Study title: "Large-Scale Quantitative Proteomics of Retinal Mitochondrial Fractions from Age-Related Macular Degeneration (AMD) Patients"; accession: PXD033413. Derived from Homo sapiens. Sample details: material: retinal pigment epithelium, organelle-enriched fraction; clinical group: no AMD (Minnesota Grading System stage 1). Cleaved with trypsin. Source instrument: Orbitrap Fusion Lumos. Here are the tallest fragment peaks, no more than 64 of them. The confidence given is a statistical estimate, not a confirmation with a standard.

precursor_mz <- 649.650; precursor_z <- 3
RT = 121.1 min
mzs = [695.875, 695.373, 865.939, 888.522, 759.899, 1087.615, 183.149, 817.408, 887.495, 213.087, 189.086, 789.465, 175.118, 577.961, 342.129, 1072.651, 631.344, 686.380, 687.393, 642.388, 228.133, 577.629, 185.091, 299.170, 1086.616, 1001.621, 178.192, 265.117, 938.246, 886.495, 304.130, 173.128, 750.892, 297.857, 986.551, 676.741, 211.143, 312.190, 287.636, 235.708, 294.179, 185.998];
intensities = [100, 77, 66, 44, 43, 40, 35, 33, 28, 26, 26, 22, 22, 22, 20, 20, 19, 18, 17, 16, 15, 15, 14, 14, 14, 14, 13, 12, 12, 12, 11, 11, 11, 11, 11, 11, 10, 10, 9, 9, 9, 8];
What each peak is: 175.118 y(1), 189.086 a(2), 342.129 int. PDE, 577.629 y(14)^3, 577.961 y(14)^3+i, 686.380 y(11)-H2O^2, 695.373 y(11)^2, 695.875 y(11)^2+i, 750.892 y(12)-H2O^2, 759.899 y(12)^2, 817.408 y(13)^2, 865.939 y(14)^2, 888.522 y(7)
Possible sequences:
* DTPDEPWAFPAREFLR, probability 90%
Protein match: Staphylococcal nuclease domain-containing protein 1 (SND1, Q7KZF4) | Protein positions: 72-87 | Taxon: Homo sapiens | Neutral mass: 1945.928 Da | Stretches of unproven order: D1-T2, P6-F9, P10-L15